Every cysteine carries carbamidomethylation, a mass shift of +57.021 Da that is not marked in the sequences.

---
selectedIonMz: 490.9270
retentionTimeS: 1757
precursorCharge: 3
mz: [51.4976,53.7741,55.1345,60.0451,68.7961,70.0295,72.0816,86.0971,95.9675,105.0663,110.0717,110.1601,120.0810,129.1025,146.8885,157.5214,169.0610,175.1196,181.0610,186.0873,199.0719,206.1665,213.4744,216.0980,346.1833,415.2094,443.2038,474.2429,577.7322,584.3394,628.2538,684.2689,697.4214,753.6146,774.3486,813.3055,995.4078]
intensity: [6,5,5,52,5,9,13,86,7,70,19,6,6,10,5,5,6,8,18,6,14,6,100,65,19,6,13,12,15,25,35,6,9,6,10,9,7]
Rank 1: GGKVEIIANDQGNR - high
Mods: none
Elemental formula: C60H103N21O22
Theoretical neutral mass: 1469.7587 Da
Matched intensity: 26%
Cleavages seen: 5 of 13
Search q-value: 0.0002
Species: Cryptococcus neoformans
Measured neutral mass: 1469.759 Da
Residues whose order the peaks leave open: G1-I6, A8-D10, G12-N13
Annotation: immonium V 72.0816, immonium L/I 86.0971, y1 175.1196, y3 346.1833, y4 474.2429, b6 584.3394, b7 697.4214, y7 774.3486

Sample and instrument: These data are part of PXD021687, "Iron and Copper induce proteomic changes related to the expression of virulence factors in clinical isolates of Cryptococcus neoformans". The origin of the sample is Cryptococcus neoformans VNI. Experimental condition: strain: clinical isolate 2807 (VNI); material: cytoplasmic protein extract of yeast cells; medium: minimal medium. Protease used: trypsin. Source instrument: Q Exactive HF.